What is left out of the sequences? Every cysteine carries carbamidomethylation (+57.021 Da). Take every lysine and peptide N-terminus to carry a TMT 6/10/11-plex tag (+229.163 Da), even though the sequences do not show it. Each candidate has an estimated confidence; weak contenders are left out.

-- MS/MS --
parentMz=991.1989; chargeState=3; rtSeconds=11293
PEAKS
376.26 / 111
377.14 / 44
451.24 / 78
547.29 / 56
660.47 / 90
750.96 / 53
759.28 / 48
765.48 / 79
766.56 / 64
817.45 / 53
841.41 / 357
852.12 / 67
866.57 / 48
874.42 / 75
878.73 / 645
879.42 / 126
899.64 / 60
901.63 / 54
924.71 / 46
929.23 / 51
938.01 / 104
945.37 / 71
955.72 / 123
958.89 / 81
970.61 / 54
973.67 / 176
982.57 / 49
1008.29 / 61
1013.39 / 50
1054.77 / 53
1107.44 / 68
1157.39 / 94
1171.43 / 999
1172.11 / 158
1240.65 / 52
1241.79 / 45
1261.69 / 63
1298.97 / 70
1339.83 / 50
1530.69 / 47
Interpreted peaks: 376.26 = y(1) | 547.29 = y(3) | 660.47 = y(4) | 759.28 = y(5) | 945.37 = y(7) | 866.57 = y(13)^2 | 955.72 = b(7) | 1054.77 = b(8) | 1240.65 = b(10) | 1339.83 = b(11) | 1298.97 = b(22)^2 | 1171.43 = y(19)-NH3^2 | 1241.79 = b(10) M+1
Ranked matches:
1) VGDIIEVVGEVEEGWWEGVLNGK (0.90)
Calculated mass: 2970.5744 Da | Error: +0.1 ppm | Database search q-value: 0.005 | Measured neutral mass: 2970.575 Da | Order taken from the database: V1-V7, G9-E10, E12-W16, E17-G18, N21-G22

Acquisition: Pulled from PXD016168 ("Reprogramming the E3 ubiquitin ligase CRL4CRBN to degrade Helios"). Sampled organism(s): Homo sapiens. The sample: run type: fraction series; strain: Jurkat; material: cells; health: T-cell acute lymphoblastic leukemia cell line; time: 4 hours; tmt channels: vehicle (DMSO) x3, ALV1 1 µM, ALV2 1 µM; fraction: 15. Digest: trypsin. How were the spectra acquired? On Orbitrap Fusion Lumos, using CID. The fragment scans are low resolution (about ±0.5 m/z).